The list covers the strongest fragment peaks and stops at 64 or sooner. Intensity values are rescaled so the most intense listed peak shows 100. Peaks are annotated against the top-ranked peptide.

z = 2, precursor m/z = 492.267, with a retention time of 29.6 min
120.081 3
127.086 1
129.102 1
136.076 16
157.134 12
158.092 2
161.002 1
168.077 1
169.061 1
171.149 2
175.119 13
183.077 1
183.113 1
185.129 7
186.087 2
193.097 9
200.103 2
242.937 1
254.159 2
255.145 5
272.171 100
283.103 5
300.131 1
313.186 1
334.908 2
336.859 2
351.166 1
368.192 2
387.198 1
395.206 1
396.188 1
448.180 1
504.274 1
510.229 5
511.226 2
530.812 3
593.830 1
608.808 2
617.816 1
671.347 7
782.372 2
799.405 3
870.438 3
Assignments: 175.119 y1, 272.171 y2, 387.198 y3, 671.347 y6, 799.405 y7, 870.438 y8, 185.129 b2, 313.186 b3, 158.092 y1-NH3, 254.159 y2-H2O, 255.145 y2-NH3, 782.372 y7-NH3, 157.134 a2, 186.087 internal QG, 200.103 internal AQ, 300.131 internal QGN
Sequences that fit:
1. LAQGNLDPR (prob. 99%)
Modified residues: none
Elemental formula: C41H70N14O14
Monoisotopic mass: 982.5196 Da
Share of listed intensity explained: 71%
Bonds covered: 6 of 8
Measured neutral mass: 982.519 Da
Order not shown by the fragments: G4-L6

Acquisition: Proteins were digested with trypsin.